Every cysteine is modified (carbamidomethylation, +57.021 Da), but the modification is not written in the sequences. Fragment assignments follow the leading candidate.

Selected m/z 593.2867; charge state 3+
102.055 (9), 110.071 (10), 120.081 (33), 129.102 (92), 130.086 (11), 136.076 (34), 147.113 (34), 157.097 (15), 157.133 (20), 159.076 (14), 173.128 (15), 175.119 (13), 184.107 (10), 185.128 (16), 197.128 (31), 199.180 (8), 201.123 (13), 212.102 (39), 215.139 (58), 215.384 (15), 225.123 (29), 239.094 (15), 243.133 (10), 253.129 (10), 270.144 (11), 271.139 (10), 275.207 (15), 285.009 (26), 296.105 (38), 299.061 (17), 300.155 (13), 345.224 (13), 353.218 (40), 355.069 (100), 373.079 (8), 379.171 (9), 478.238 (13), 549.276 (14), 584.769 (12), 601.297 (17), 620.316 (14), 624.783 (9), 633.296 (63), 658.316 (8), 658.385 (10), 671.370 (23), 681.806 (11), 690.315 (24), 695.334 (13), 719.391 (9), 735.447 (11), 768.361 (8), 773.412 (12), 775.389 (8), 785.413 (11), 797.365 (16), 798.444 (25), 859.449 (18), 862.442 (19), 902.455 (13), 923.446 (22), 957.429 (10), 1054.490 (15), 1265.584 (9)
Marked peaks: 147.113 (y1+ +K), 275.207 (y2+ +K), 719.391 (y6+), 923.446 (y8+ +GM[Oxidation]), 1054.490 (y9+ +M), 584.769 (y10++ +N), 1265.584 (y11+ +P), 633.296 (y11++), 690.315 (y12++ +N), 768.361 (y14++ +GV), 243.133 (b2+ +EL), 300.155 (b3+ +G), 129.102 (y1-H2O+), 130.086 (y1-NH3+), 859.449 (y8-CH4SO+), 601.297 (y11-CH4SO++), 624.783 (y11-NH3++), 658.316 (y12-CH4SO++), 681.806 (y12-NH3++), 225.123 (b2-H2O+), 102.055 (a1+), 215.139 (a2+), 271.139 (internal GVN)
Suggested sequence: ELGVNPNMGM[Oxidation]SDLEKK
Match confidence: very high, 98%
Next best: n/a
Formula: C73H124N20O27S2
Explained intensity: 39%
Bonds covered: 10 of 15
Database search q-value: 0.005
Observed mass: 1776.838 Da
Specificity: one end was not made by the enzyme
Residues whose order the peaks leave open: E1-L2, G9-M10, S11-E14

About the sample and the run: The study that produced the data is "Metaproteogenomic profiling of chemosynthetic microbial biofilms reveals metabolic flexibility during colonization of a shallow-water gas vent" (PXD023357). Digestion enzyme: trypsin.